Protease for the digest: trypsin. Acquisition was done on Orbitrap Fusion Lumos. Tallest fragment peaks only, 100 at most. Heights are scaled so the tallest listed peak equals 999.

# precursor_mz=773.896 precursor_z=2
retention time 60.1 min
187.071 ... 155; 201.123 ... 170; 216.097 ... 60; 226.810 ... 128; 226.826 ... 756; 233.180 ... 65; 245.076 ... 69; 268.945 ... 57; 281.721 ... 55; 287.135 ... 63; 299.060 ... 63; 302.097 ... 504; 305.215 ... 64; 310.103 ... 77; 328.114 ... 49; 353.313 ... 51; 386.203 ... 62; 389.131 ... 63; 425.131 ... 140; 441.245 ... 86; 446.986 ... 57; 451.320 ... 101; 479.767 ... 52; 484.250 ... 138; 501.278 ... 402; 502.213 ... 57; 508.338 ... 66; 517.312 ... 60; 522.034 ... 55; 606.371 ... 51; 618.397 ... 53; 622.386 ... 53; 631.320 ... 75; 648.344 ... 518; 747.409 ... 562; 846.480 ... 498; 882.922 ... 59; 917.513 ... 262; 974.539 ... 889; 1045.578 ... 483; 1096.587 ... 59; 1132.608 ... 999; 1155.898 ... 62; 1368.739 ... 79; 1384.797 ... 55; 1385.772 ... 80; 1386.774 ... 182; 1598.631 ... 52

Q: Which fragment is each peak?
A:
1132.61  y12
974.54  y10
747.41  y7
648.34  y6
302.10  b3
846.48  y8
1045.58  y11
501.28  y5
917.51  y9
201.12  internal IS
187.07  b2
484.25  y5-NH3
631.32  y6-NH3
245.08  internal ED
287.14  internal SAGA
216.10  internal SAG
502.21  b5

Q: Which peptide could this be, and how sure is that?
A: GEDISAGAVVFPAGTR
ID confidence: 0.99